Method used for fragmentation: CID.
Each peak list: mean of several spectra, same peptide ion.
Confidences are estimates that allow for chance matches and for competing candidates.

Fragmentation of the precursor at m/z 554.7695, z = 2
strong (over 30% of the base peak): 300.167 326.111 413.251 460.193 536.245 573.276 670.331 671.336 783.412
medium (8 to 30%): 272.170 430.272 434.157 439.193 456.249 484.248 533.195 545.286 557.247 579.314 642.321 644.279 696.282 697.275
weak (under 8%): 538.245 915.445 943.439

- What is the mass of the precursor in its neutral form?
  Evaluating 2 × (m/z − 1.00728) gives 1107.524 Da.

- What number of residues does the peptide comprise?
  It has 8 residues.

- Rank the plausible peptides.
  IWIC(+57.02)PLC(+57.02)F
P(correct): 99%
Runners-up: n/a

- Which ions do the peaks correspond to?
  573.276 [b4+]; 326.111 [y2+]; 783.412 [b6+]; 460.193 [int(WIC(+57.02))]; 300.167 [b2+]; 413.251 [b3+]; 536.245 [y4+]; 670.331 [b5+]; 484.248 [int(IC(+57.02)PL)]; 272.170 [a2+]; 545.286 [a4+]; 696.282 [y5+]; 557.247 [int(WIC(+57.02)P)]; 439.193 [y3+]; 697.275 [y5+ isotope]; 915.445 [a7+]; 943.439 [b7+]